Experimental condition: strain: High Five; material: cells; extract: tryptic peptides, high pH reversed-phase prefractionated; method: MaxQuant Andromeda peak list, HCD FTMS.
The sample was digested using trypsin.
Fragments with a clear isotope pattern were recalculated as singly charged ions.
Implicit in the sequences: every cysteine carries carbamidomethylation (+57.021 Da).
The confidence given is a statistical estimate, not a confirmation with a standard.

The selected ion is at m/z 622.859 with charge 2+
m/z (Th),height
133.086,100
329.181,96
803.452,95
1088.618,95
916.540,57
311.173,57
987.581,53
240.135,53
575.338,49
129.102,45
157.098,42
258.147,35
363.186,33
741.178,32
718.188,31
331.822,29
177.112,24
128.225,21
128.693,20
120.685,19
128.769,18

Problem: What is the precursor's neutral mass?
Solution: In daltons, 1243.703, from (m/z − 1.00728) × 2.

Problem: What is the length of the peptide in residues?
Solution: Residues: 11.

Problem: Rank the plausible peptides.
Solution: [Carbamyl]-ITALEVSDLLK (fairly confident, 90%)

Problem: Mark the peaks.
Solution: a1 129.102 | b1 157.098 | b2-H2O 240.135 | b2 258.147 | b3-H2O 311.173 | b3 329.181 | y5 575.338 | y7 803.452 | y8 916.540 | y9 987.581 | y10 1088.618

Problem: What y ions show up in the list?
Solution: y5, y7, y8, y9 and y10.

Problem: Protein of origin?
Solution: Adenylyltransferase and sulfurtransferase MOCS3 homolog (LOC113508935, A0A7E5X3X3, Trichoplusia ni), residues 355 to 365.